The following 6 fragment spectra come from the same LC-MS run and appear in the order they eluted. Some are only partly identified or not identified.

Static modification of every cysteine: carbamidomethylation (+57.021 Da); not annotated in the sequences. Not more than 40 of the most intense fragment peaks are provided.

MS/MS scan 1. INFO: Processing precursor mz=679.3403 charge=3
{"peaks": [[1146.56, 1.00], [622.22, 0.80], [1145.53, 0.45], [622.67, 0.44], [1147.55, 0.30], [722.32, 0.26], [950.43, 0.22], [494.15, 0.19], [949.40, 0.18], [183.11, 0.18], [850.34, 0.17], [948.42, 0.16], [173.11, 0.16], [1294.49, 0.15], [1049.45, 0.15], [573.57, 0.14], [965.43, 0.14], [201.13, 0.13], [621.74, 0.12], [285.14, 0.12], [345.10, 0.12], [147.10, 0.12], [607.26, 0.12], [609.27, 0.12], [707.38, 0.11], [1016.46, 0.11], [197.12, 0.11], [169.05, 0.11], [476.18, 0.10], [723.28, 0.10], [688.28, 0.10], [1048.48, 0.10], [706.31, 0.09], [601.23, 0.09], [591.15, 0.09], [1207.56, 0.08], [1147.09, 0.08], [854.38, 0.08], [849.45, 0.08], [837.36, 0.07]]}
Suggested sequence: LSQEFHSLEDKLDLD[Dehydrated]HK (confidence 80%); else LSQEFHSLEDKLD[Dehydrated]LDHK (confidence 5%)
Fragment ions for the first candidate: 147.10 y(1); 173.11 a(2); 183.11 b(2)-H2O; 201.13 b(2); 476.18 y(4)-H2O; 494.15 y(4); 591.15 y(5)-H2O; 609.27 y(5); 707.38 y(12)-H2O++; 722.32 y(6); 723.28 y(6) iso1; 850.34 y(7); 854.38 y(14)++; 948.42 y(8)-NH3; 965.43 y(8); 1207.56 y(10); 1294.49 y(11)

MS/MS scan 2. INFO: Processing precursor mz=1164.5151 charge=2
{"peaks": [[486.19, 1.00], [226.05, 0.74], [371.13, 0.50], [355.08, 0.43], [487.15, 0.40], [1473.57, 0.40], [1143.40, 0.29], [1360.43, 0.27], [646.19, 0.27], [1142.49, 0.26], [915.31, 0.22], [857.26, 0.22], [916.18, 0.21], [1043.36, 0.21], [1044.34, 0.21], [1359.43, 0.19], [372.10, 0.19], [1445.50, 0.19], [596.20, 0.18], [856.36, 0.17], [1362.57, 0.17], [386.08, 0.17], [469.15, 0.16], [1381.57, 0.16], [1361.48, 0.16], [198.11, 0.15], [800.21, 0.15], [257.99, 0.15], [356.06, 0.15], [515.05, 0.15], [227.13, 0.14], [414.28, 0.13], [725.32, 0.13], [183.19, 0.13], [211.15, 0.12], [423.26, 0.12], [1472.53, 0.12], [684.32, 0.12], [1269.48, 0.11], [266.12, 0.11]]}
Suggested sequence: HQCTCIDGAVGCIPLCPQEL (confidence 90%)
Elemental formula: C95H154N28O32S4
Bonds covered: 9 of 19
Residues whose order the peaks leave open: H1-Q2, C3-I6, G8-A9, G11-C12, P14-L15, P17-L20
Fragment ions: 266.12 b(2); 371.13 y(3)-H2O; 469.15 y(4)-NH3; 486.19 y(4); 487.15 y(4) iso1; 646.19 y(5); 800.21 b(6); 856.36 y(7); 915.31 b(7); 1043.36 b(9); 1142.49 b(10); 1359.43 b(12); 1472.53 b(13)

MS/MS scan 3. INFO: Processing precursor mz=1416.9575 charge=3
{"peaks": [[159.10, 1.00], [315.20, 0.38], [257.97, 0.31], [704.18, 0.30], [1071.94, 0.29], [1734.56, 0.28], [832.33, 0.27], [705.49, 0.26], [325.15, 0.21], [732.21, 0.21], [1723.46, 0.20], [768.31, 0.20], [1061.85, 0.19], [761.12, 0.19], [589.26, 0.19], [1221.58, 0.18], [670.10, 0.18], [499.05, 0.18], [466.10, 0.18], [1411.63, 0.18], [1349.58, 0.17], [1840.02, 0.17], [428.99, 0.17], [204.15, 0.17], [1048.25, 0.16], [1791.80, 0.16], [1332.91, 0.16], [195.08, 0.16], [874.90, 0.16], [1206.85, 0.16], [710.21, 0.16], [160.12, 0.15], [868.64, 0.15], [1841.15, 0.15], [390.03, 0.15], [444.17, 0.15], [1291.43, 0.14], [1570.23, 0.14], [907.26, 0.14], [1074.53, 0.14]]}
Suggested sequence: [Carbamyl]-DVWKPVPCQICVCDNGNVLCDDVICDELKDCPNAK (confidence 40%)
Fragment ions: 159.10 imm. W; 257.97 b(2); 315.20 y(3)-NH3; 428.99 y(4); 444.17 b(3); 589.26 y(5); 704.18 y(6); 732.21 y(12)++; 768.31 b(6); 832.33 y(7); 1074.53 y(9); 1349.58 y(11); 1791.80 y(15)

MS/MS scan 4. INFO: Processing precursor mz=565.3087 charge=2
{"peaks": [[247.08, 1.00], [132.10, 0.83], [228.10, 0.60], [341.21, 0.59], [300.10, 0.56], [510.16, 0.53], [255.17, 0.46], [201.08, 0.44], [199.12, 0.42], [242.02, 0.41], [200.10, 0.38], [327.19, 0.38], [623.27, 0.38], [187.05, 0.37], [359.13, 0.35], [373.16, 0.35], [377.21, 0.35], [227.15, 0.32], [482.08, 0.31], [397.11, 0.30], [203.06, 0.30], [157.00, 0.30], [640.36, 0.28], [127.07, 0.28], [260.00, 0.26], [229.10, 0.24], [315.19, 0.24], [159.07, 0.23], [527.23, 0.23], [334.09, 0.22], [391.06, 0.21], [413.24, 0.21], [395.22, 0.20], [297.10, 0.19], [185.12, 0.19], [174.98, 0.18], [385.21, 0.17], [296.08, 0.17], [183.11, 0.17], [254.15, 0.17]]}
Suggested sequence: N[Deamidated]ALLNLVGSDL (confidence 98%)
Elemental formula: C49H84N12O18
Bonds covered: 9 of 10
Residues whose order the peaks leave open: N1-A2
Fragment ions: 132.10 y(1); 159.07 a(2); 187.05 b(2); 247.08 y(2); 300.10 b(3); 334.09 y(3); 385.21 a(4); 391.06 y(4); 395.22 b(4)-H2O; 413.24 b(4); 527.23 b(5); 640.36 b(6)

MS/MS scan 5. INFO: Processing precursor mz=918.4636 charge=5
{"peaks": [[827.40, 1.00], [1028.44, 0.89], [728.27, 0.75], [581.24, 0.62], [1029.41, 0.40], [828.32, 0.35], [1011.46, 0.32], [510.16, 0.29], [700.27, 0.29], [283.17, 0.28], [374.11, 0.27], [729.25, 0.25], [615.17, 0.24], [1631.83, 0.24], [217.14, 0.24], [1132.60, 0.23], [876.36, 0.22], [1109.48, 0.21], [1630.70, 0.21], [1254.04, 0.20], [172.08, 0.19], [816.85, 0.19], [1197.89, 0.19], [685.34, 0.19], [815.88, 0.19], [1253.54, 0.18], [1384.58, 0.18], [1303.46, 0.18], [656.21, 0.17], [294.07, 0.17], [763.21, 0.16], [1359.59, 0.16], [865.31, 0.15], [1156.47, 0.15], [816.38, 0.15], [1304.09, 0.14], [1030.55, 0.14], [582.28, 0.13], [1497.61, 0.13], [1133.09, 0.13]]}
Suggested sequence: [Carbamyl]-LHTDAFVPGQPFELQFLVLENEYQVFVNNKPICQFAHR (confidence 35%)
Fragment ions: 294.07 b(2); 510.16 b(4); 581.24 b(5); 582.28 b(5) iso1; 700.27 a(6); 728.27 b(6); 729.25 b(6) iso1; 815.88 y(13)++; 827.40 b(7); 828.32 b(7) iso1; 865.31 y(14)++; 1011.46 y(8)-NH3 or y(16)++; 1028.44 y(8); 1029.41 y(8) iso1; 1109.48 b(10); 1132.60 y(18)++; 1156.47 y(9); 1254.04 y(20)++; 1303.46 y(21)++; 1359.59 y(22)++; 1384.58 y(11); 1497.61 y(24)++; 1630.70 y(13); 1631.83 y(13) iso1

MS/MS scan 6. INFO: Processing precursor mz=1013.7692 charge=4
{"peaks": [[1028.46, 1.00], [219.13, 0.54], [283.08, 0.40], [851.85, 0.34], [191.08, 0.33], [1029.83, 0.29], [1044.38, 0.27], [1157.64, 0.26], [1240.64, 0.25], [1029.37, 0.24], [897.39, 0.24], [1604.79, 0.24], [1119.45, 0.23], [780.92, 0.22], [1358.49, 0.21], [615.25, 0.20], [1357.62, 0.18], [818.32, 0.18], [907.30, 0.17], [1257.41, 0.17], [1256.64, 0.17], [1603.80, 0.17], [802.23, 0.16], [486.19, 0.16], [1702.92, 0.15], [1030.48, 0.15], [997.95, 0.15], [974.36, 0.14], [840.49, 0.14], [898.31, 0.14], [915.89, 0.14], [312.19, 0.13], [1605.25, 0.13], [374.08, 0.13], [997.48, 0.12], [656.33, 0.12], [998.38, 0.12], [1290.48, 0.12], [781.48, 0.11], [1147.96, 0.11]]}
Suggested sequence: AFVPGQPFELQFLVLENEYQVFVNSKPICQFAHR (confidence 90%)
Elemental formula: C190H279N47O50S
Bonds covered: 10 of 33
Residues whose order the peaks leave open: A1-F2, V3-F8, E9-E18, F22-V23, N24-K26, P27-I28, C29-A32, H33-R34
Fragment ions: 191.08 a(2); 219.13 b(2); 312.19 y(2); 818.32 y(6); 851.85 y(14)++; 915.89 y(15)++; 997.95 y(16)++; 1028.46 y(8); 1029.37 y(8) iso1; 1029.83 b(18)++; 1119.45 y(27)+++ or y(18)++; 1357.62 y(11); 1603.80 y(13); 1604.79 y(26)++; 1702.92 y(14)

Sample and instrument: The digestion used trypsin. For these spectra the fragmentation method was HCD. The fragment scans are low resolution (about ±0.5 m/z).